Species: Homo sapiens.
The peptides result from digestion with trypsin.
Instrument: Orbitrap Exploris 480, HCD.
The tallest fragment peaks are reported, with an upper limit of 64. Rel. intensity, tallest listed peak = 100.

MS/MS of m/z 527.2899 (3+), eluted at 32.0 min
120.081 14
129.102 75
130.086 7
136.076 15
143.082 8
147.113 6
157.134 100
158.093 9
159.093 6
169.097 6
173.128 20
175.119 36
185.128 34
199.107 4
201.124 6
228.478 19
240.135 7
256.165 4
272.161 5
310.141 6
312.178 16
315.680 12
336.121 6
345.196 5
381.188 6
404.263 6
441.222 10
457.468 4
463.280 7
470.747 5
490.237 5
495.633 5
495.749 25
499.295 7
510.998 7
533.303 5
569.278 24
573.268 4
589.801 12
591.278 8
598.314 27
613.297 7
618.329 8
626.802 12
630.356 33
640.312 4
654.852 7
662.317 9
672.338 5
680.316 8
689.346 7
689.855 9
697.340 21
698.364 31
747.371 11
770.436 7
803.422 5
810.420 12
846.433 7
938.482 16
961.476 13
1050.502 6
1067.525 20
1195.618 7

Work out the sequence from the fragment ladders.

Neutral precursor mass: 1578.848 Da, from m/z 527.2899 at charge 3+.

The y ladder begins at 19.018 (water plus a proton) and is read from the C-terminus:
y1 175.119: +156.101 = R
y2 312.178: +137.059 = H
y3 441.222: +129.044 = E
y4 569.278: +128.056 = Q
y5 697.340: +128.062 = Q
y6 810.420: +113.080 = L/I
y7 938.482: +128.062 = Q
y8 1067.525: +129.043 = E
y9 1195.618: +128.093 = K
MH+ exceeds the last y ion by 384.24, corresponding to residues left unassigned

For the b series, read from the N-terminus and start from a proton (1.007):
b2 185.128: +184.121 = a gap, perhaps A + L/I
b3 272.161: +87.033 = S
b? 770.436: +498.275 = residues left unassigned

Across the two ladders, b 272.161 to the complement of y 1195.618: 113.08 = L/I

Reading, N- to C-terminus: (184.121 Da)SLKEQLQQEHR (unresolved stretches are given as masses). L is written for L/I.

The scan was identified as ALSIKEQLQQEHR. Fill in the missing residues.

184.121 Da is AL, whose residues add up to 184.121.
Peptide mass: 1578.848 Da (calculated).

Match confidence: confident
Peak annotations: {"175.119": "y1", "312.178": "y2", "441.222": "y3", "569.278": "y4", "697.340": "y5", "810.420": "y6", "938.482": "y7", "1067.525": "y8", "1195.618": "y9", "598.314": "y9++", "654.852": "y10++", "185.128": "b2", "272.161": "b3", "770.436": "b7", "158.093": "y1-NH3", "680.316": "y5-NH3", "1050.502": "y8-NH3", "589.801": "y9-NH3++", "689.855": "y11-NH3++", "157.134": "a2", "173.128": "int LS-CO", "201.124": "int LS"}
Another precursor seems to contribute: ALAAAGYDVEKNNSR/3 at m/z 526.93, with b3 256.165, y4 490.237, b7 618.329, y6 747.371, y8 961.476